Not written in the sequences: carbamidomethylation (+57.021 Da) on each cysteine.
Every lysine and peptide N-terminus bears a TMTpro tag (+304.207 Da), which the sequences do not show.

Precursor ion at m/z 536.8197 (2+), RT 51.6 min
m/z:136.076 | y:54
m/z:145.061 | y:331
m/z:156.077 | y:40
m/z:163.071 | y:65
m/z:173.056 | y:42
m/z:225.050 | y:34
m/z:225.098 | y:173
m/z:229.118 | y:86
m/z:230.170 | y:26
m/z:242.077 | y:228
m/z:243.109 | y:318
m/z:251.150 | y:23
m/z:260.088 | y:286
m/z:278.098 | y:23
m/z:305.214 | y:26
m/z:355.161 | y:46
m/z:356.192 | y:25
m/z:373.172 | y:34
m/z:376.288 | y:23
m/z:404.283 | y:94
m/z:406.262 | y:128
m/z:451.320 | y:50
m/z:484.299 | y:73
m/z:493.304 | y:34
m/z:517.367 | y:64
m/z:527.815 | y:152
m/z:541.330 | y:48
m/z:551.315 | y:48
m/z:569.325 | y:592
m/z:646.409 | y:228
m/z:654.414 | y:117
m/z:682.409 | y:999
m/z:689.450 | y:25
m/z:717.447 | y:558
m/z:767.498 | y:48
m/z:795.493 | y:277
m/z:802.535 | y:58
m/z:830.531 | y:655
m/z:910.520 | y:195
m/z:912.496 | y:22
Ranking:
* VLEALHS - 99%
Mods: only the fixed ones; Elemental formula: C42[13C]7H82N10[15N]2O14; Matched intensity: 39%; Backbone bonds with an ion: 6 of 6; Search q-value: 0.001; Termini: one end was not made by the enzyme
Peak labels:
m/z:136.076 | y:54 | assignment:?
m/z:145.061 | y:331 | assignment:?
m/z:156.077 | y:40 | assignment:?
m/z:163.071 | y:65 | assignment:?
m/z:173.056 | y:42 | assignment:?
m/z:225.050 | y:34 | assignment:?
m/z:225.098 | y:173 | assignment:y2-H2O
m/z:229.118 | y:86 | assignment:?
m/z:230.170 | y:26 | assignment:?
m/z:242.077 | y:228 | assignment:?
m/z:243.109 | y:318 | assignment:y2
m/z:251.150 | y:23 | assignment:?
m/z:260.088 | y:286 | assignment:?
m/z:278.098 | y:23 | assignment:?
m/z:305.214 | y:26 | assignment:cleaved tag
m/z:355.161 | y:46 | assignment:?
m/z:356.192 | y:25 | assignment:y3
m/z:373.172 | y:34 | assignment:?
m/z:376.288 | y:23 | assignment:a1
m/z:404.283 | y:94 | assignment:b1
m/z:406.262 | y:128 | assignment:?
m/z:451.320 | y:50 | assignment:?
m/z:484.299 | y:73 | assignment:b6(2+)
m/z:493.304 | y:34 | assignment:?
m/z:517.367 | y:64 | assignment:b2
m/z:527.815 | y:152 | assignment:precursor-H2O(2+)
m/z:541.330 | y:48 | assignment:?
m/z:551.315 | y:48 | assignment:?
m/z:569.325 | y:592 | assignment:?
m/z:646.409 | y:228 | assignment:b3
m/z:654.414 | y:117 | assignment:?
m/z:682.409 | y:999 | assignment:?
m/z:689.450 | y:25 | assignment:a4
m/z:717.447 | y:558 | assignment:b4
m/z:767.498 | y:48 | assignment:?
m/z:795.493 | y:277 | assignment:?
m/z:802.535 | y:58 | assignment:a5
m/z:830.531 | y:655 | assignment:b5
m/z:910.520 | y:195 | assignment:?
m/z:912.496 | y:22 | assignment:?

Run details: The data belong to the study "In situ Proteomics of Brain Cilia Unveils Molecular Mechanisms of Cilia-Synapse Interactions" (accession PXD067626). Organism(s): Mus musculus. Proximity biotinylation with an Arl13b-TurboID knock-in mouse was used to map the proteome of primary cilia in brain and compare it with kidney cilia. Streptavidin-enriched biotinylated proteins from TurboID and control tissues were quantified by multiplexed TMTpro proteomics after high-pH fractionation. Recorded for this sample: extract: streptavidin-enriched biotinylated proteins; fraction: fraction 4. Digested with trypsin. MS/MS fragmentation: HCD.